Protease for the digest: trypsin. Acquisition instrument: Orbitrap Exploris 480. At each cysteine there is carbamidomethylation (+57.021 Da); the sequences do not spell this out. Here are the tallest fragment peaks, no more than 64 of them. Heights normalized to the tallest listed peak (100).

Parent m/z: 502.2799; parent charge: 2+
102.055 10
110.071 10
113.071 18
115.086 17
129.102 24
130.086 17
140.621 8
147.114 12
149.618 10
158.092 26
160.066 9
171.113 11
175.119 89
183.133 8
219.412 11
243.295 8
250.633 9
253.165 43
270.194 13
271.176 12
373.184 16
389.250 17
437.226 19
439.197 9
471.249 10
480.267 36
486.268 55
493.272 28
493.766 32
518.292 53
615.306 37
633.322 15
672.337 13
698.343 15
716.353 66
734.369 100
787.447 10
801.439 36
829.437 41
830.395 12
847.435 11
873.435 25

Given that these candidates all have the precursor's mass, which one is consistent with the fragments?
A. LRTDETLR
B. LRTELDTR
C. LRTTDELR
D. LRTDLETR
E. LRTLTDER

Answer A: LRTDETLR.

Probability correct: 0.99
Peaks accounted for: y6 at 734.369, y1 at 175.119, b6 at 716.353, b4 at 486.268, y4 at 518.292, b2-NH3 at 253.165, b7 at 829.437, b5 at 615.306, precursor-NH3 2+ at 493.766, precursor-H2O 2+ at 493.272, y1-NH3 at 158.092, y7-NH3 at 873.435, y7-NH3 2+ at 437.226, y3 at 389.250, int(RTD) at 373.184, b6-H2O at 698.343, y5 at 633.322, b2 at 270.194, y2-NH3 at 271.176, E immonium at 102.055